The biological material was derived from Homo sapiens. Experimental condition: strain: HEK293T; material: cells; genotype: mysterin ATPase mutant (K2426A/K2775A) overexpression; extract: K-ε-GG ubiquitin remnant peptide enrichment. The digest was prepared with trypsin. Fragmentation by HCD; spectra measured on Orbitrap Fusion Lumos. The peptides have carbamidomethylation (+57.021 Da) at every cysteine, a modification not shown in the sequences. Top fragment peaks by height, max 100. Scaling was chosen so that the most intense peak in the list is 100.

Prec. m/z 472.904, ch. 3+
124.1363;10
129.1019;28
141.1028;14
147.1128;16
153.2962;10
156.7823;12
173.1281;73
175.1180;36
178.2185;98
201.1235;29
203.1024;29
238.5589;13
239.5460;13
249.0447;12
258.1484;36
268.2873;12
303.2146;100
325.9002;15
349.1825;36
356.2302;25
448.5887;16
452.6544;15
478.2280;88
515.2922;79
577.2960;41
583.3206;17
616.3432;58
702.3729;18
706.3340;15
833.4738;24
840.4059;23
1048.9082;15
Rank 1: K[GG]LPEEEVESSR
Reliability: 99%
Other possibilities: none
Modified residues: a diglycine remnant of ubiquitin on K1 | Matched intensity: 26% | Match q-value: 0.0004 | Protein: Pericentriolar material 1 protein (PCM1, Q15154) | Neutral mass: 1415.690 Da | Residues the ladder does not order: K1-L2, P3-E5
Fragment assignments:
175.1180: y1
349.1825: y3
478.2280: y4
577.2960: y5
706.3340: y6
356.2302: b2
840.4059: b6